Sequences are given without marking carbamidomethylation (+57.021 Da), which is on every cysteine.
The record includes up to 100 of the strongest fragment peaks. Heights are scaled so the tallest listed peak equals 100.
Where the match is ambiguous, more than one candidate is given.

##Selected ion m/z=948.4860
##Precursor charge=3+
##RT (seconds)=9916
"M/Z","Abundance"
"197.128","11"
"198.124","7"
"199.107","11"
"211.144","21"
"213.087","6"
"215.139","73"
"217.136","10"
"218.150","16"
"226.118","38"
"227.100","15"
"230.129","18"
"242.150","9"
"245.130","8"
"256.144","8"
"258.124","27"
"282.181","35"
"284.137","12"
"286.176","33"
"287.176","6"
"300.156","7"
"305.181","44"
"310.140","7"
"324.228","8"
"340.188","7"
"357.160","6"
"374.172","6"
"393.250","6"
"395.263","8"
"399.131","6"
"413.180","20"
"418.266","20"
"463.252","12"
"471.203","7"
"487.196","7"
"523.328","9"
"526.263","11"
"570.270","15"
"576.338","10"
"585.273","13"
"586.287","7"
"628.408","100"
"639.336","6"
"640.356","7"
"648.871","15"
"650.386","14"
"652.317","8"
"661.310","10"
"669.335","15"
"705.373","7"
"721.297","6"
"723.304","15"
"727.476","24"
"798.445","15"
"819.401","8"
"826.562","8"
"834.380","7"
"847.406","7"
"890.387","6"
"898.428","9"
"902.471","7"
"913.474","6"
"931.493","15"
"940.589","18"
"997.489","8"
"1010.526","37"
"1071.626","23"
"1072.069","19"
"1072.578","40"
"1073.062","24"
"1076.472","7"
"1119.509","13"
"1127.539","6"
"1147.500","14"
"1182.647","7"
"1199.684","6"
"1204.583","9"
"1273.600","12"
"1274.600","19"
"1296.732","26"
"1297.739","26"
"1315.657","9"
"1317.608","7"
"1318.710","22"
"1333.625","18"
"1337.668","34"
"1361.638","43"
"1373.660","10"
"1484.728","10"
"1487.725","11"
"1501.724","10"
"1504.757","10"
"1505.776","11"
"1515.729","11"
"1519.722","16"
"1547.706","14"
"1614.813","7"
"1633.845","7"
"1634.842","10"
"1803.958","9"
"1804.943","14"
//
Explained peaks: 218.150: y2 +AK, 305.181: y3 +S, 418.266: y4 +L, 628.408: y6 +PL, 727.476: y7 +V, 940.589: y9 +NV, 1071.626: y10 +M, 1199.684: y11 +Q, 1296.732: y12 +P, 648.871: y12++, 1633.845: y14 +E[Cation:Na]W, 1803.958: y16 +GI, 902.471: y16++, 1072.069: y19++ +PEI, 215.139: b2 +TI, 286.176: b3 +A, 1361.638: b12, 1547.706: b13 +W, 287.176: y3-H2O, 1182.647: y11-NH3, 640.356: y12-NH3++, 197.128: b2-H2O, 1519.722: a13, 300.156: int. EIG, 324.228: int. PLL, 340.188: int. PEI, 357.160: int. PQM, 471.203: int. PQMN, 487.196: int. AWND, 570.270: int. PQMNV, 1072.578: y19++ M+1, 1297.739: y12 M+1, 1634.842: y14 M+1
Leading candidate: TIAWNDPEIGIEWPQMNVVPLLSAK with a sodium ion in place of a proton (+21.982 Da); the site is not settled - probable, 90%
Observed mass: 2842.436 Da

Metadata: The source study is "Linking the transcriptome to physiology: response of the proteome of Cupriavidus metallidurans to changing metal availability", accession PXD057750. Organism(s): Cupriavidus metallidurans CH34. Sample details: medium: Tris-buffered mineral salt medium with sodium gluconate. Digest: trypsin. Mass spectrometer: Orbitrap Exploris 480. Fragmentation method: HCD.